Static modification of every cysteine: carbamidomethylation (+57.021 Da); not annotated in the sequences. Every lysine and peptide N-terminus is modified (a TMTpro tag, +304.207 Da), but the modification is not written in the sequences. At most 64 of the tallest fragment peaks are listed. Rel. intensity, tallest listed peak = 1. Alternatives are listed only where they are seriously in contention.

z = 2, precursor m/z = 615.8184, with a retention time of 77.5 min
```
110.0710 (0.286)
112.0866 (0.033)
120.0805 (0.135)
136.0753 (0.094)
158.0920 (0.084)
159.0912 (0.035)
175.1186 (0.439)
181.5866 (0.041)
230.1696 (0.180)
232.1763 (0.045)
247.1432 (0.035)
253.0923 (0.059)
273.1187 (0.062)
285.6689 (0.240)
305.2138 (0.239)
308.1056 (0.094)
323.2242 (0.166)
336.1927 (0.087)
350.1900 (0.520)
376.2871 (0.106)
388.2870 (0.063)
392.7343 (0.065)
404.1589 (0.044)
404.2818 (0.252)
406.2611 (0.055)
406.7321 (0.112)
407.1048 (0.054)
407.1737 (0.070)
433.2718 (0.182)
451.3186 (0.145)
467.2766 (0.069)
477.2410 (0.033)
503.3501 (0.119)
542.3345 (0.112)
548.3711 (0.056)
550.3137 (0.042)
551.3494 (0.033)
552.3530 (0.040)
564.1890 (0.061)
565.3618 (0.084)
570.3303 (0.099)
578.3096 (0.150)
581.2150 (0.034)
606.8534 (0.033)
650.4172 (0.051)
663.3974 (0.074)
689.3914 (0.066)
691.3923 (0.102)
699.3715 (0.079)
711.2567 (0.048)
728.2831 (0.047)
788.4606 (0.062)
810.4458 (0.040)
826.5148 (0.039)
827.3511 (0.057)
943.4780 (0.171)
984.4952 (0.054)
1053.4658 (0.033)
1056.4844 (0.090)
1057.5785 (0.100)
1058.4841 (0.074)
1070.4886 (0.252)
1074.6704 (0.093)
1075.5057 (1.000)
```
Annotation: 112.0866 [immonium R-17], 120.0805 [immonium F], 158.0920 [y1-17], 175.1186 [y1], 273.1187 [y2-17], 305.2138 [cleaved tag], 376.2871 [a1], 404.1589 [y3-17], 404.2818 [b1], 407.1048 [CMD internal], 407.1737 [VFC internal], 503.3501 [b2], 564.1890 [y4-17], 581.2150 [y4], 650.4172 [b3], 711.2567 [y5-17], 728.2831 [y5], 810.4458 [b4], 827.3511 [y6]
Proposed peptides: {"VVFCMDR": "confident, 99%"}
Chemical formula: C47[13C]7H88N12[15N]2O14S2; Mass error: +0.1 ppm; Intensity explained: 26%; Bonds covered: 5 of 6; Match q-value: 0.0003; Protein match: DnaJ homolog subfamily C member 7 (Dnajc7, Q9QYI3); Location: 161-167; Precursor neutral mass: 1229.622 Da

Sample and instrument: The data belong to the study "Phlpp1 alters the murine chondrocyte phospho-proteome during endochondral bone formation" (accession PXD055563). organism=Mus musculus. Recorded for this sample: material: chondrocytes; extract: total protein (unenriched); fraction: 11. Protein cleavage by trypsin. Instrument = Orbitrap Fusion Lumos.